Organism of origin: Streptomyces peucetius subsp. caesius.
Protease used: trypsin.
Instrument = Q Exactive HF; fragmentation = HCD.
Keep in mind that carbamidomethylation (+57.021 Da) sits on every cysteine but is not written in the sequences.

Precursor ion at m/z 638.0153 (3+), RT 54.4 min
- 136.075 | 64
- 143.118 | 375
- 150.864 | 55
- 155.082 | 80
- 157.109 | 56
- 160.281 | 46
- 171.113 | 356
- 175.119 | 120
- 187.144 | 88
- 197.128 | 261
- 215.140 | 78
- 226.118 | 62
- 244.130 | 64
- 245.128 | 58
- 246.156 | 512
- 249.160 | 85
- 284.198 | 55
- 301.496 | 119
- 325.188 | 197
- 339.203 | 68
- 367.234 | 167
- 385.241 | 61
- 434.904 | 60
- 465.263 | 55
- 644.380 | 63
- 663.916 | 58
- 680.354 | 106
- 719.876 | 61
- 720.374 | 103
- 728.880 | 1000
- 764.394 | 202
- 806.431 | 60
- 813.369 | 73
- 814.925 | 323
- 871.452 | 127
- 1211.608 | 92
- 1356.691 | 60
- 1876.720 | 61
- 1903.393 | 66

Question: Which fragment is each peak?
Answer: 143.12 [a2]; 155.08 [int. PG]; 157.11 [y1-18]; 171.11 [b2]; 175.12 [y1]; 187.14 [int. IT-28]; 197.13 [int. IT-18]; 215.14 [int. IT]; 226.12 [int. APG]; 245.13 [int. PF]; 246.16 [y2]; 284.20 [b3]; 367.23 [b4-18]; 385.24 [b4]; 465.26 [y8(2+)]; 644.38 [y5]; 680.35 [y12(2+)]; 719.88 [y13-18(2+)]; 720.37 [y13-17(2+)]; 728.88 [y13(2+)]; 764.39 [y14(2+)]; 814.93 [y15(2+)]; 871.45 [y16(2+)]

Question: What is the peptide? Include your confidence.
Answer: AVITAPGPFEGLDRLEAR
Posterior probability: 99%